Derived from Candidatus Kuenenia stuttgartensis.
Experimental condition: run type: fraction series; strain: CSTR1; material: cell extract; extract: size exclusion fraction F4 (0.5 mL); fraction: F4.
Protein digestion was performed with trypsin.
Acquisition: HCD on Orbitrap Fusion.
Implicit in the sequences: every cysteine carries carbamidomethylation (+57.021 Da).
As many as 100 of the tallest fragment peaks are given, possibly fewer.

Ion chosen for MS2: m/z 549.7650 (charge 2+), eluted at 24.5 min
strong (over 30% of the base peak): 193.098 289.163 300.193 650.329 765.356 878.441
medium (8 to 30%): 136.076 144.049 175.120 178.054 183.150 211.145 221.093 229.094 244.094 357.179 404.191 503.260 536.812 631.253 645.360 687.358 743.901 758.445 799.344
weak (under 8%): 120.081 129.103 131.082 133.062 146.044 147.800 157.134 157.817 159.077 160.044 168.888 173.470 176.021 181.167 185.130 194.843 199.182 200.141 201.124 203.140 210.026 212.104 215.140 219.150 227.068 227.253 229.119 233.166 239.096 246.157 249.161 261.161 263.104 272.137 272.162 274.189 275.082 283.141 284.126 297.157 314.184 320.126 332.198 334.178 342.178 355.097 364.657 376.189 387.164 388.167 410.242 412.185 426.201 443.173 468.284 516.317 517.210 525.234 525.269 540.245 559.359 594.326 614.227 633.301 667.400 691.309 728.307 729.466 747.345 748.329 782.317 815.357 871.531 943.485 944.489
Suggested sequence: GYIDFVDNR (0.99)
Mods: none
Elemental formula: C49H71N13O16
Intensity explained: 47%
Bonds covered: 7 of 8
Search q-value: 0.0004
Organism: Kuenenia stuttgartiensis
Neutral mass: 1097.515 Da
Labelled peaks:
- y1, 175.12
- y2, 289.16
- y3, 404.19
- y4, 503.26
- y5, 650.33
- y6, 765.36
- y7, 878.44
- b2, 221.09
- b3, 334.18
- y2-NH3, 272.14
- y3-NH3, 387.16
- y5-NH3, 633.30
- y6-H2O, 747.35
- y6-NH3, 748.33
- a2, 193.10
- int ID-CO, 201.12
- int ID, 229.12
- int DF, 263.10
- int IDF, 376.19
- imm(F), 120.08
- imm(Y), 136.08
Further peaks fit a co-eluting peptide: GGNLIELEVR [z=2] - b3 229.09, y2 274.19, b4 342.18, y4 516.32, y5 645.36, y6 758.45, y7 871.53